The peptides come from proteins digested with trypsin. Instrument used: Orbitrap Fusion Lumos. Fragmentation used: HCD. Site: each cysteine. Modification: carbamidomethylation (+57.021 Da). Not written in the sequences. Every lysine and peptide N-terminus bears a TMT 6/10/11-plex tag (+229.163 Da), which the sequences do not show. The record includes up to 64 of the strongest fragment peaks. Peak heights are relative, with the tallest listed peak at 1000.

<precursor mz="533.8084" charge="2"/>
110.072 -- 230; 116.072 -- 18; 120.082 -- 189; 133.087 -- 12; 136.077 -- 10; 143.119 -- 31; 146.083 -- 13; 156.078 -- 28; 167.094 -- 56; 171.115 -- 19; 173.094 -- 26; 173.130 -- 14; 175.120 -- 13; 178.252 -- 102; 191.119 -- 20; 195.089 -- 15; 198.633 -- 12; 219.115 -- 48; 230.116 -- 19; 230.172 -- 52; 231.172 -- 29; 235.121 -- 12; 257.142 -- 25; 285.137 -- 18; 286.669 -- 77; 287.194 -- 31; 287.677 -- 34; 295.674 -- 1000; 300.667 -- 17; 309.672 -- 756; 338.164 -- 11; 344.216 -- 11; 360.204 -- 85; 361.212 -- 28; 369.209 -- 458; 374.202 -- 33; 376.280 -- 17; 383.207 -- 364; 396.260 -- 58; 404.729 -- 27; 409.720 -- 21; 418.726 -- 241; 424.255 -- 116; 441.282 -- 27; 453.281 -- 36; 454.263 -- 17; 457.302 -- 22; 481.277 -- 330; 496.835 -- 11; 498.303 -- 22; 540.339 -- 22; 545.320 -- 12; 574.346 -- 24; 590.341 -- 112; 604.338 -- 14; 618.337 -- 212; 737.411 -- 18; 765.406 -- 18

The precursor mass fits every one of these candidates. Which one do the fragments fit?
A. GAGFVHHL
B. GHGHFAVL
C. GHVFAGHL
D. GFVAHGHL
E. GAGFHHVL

Answer: B (GHGHFAVL). Number of matched b and y ions: 1 for A, 9 for B, 2 for C, 1 for D and 3 for E.

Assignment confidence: 0.95
Explained peaks:
y2 +VL 231.172
b1 +G 287.194
b2 +H 424.255
b3 +G 481.277
b4 +H 618.337
b4++ 309.672
b5 +F 765.406
b5++ 383.207
b6++ +A 418.726
b4-H2O++ 300.667
b5-H2O++ 374.202
b6-H2O++ 409.720
a2 396.260
a3 453.281
a4 590.341
a5 737.411
AV-CO internal 143.119
HG-CO internal 167.094
AV internal 171.115
FA-CO internal 191.119
HG internal 195.089
FA internal 219.115
HF-CO internal 257.142
HF internal 285.137
immonium H 110.072
immonium F 120.082
intact tag 230.172